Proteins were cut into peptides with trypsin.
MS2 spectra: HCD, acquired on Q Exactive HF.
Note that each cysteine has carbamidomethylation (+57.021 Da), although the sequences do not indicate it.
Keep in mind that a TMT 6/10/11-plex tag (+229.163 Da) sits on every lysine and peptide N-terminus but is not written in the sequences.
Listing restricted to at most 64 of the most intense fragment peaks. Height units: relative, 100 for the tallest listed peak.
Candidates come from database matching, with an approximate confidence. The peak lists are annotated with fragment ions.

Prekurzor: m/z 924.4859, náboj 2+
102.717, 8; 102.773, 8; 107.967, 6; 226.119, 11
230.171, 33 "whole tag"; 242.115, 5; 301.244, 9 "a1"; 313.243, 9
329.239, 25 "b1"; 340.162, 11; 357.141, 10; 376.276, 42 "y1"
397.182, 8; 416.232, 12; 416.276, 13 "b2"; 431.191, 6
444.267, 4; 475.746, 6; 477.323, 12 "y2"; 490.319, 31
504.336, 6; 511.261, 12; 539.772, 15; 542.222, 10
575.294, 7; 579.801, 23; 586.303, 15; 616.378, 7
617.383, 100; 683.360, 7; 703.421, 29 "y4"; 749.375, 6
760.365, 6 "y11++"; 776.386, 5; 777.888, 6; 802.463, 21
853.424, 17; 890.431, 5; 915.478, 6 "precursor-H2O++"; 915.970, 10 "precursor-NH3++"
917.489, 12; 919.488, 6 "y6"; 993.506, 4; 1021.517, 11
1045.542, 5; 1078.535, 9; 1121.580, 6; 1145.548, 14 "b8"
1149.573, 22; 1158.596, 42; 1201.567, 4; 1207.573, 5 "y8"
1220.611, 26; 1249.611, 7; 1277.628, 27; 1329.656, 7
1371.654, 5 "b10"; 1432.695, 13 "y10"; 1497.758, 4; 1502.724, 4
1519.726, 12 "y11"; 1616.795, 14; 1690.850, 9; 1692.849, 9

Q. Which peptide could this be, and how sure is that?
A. VSPQQCSEPETK (almost certain)

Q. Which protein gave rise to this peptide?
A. Rab-like protein 6 (Rabl6, A6JT87), residues 488 to 499.

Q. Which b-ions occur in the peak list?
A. b1, b2, b8 and b10.